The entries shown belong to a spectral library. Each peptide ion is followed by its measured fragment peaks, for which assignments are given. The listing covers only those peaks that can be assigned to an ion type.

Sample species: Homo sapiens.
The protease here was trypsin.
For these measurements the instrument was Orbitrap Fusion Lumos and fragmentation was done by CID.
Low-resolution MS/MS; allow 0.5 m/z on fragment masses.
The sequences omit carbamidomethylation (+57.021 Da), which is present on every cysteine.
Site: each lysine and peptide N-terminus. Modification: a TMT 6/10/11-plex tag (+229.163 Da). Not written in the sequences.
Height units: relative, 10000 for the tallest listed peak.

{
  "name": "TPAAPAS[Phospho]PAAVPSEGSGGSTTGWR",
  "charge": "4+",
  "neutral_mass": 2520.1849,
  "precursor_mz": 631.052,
  "mz_array": [418.29, 519.40, 537.50, 548.13, 570.39, 571.53, 582.42, 620.26, 622.16, 639.72, 665.53, 725.03, 764.26, 809.05, 821.31],
  "intensity_array": [2469, 2285, 2041, 2161, 10000, 2077, 3206, 2181, 7626, 4177, 1164, 1019, 1835, 1656, 1389],
  "ion": ["y3", "y4", "b9++", "y11++", "b4", "b4 isotope", "y12-H2O++", "y5", "b12-H3PO4++", "y13++", "b13-H3PO4++", "y15++", "y7", "y17++", "y8"]
}
Probability: 98%